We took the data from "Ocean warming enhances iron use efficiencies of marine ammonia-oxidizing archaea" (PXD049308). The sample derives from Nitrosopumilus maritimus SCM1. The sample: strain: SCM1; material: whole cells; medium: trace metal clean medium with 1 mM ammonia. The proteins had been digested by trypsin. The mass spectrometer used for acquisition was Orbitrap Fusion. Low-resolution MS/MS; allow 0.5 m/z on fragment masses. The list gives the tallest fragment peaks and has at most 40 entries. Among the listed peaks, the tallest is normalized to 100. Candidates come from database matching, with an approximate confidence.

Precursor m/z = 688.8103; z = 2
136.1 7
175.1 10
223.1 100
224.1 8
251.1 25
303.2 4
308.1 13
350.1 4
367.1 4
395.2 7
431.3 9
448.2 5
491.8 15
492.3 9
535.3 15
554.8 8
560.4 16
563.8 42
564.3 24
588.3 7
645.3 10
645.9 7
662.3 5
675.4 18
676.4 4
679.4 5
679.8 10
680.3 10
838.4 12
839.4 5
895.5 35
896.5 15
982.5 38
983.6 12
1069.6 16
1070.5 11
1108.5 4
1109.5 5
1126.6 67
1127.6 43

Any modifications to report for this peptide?
No, none.

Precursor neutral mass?
A neutral mass of 1375.606 Da follows from (m/z − 1.00728) × 2.

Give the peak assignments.
136.1,Imm-Y
175.1,y1+
223.1,a2+
251.1,b2+
303.2,y2+
308.1,b3+
367.1,a4+
395.2,b4+
431.3,y3+
448.2,y7++
491.8,y8++
535.3,y9++
554.8,y10-H2O++
560.4,y4+
563.8,y10++
645.3,y11++
675.4,y5+
676.4,y5+ isotope
679.8,prec-H2O++
838.4,y6+
839.4,y6+ isotope
895.5,y7+
896.5,y7+ isotope
982.5,y8+
983.6,y8+ isotope
1069.6,y9+
1070.5,y9+ isotope
1108.5,y10-H2O+
1109.5,y10-NH3+
1126.6,y10+
1127.6,y10+ isotope

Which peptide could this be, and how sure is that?
SYGSSGYDEQKR
Confidence: 99%
Competing matches: -